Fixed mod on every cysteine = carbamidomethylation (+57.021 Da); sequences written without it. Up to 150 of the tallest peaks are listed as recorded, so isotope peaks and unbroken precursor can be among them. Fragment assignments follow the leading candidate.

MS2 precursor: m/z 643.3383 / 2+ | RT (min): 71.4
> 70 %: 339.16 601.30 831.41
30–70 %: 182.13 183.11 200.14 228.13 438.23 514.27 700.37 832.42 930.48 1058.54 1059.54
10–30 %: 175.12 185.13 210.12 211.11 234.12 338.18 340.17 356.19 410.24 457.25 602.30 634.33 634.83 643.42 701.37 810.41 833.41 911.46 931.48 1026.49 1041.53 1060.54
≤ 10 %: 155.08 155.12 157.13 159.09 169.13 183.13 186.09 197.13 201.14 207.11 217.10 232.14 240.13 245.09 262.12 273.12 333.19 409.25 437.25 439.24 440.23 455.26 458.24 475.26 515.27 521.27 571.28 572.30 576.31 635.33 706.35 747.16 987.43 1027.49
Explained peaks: 601.30 -> y7, 831.41 -> y9, 339.16 -> b3-NH3, 200.14 -> a2, 700.37 -> y8, 1058.54 -> y11, 930.48 -> y10, 832.42 -> y9 iso1, 438.23 -> b4-NH3, 1059.54 -> y11 iso1, 514.27 -> y6, 228.13 -> b2, 338.18 -> b3-H2O, 210.12 -> b2-H2O, 602.30 -> y7 iso1, 931.48 -> y10 iso1, 356.19 -> b3, 175.12 -> y1, 701.37 -> y8 iso1, 211.11 -> b2-NH3, 634.83 -> precursor-H2O++ iso1, 340.17 -> b3-NH3 iso1, 634.33 -> precursor-H2O++, 457.25 -> y5, 1060.54 -> y11 iso2, 439.24 -> b4-NH3 iso1, 232.14 -> y2, 437.25 -> b4-H2O, 515.27 -> y6 iso1, 455.26 -> b4, 458.24 -> VQVM internal, 155.08 -> GP internal, 201.14 -> a2 iso1, 186.09 -> GAG internal
First choice: QVQVMVSGPGAGR
Match probability: 99%
Mods: none
Mass error: +0.9 ppm
Explained intensity: 74%
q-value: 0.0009
Measured neutral mass: 1284.662 Da
Order not shown by the fragments: Q1-V2, P9-A11

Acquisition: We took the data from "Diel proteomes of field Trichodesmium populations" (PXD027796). Sample conditions: organism: Trichodesmium; material: colonies of mixed morphology; setting: open ocean surface, subtropical Atlantic; extract: SDS protein extract, tryptic digest. Digestion protease: trypsin. These spectra were measured on Q Exactive HF.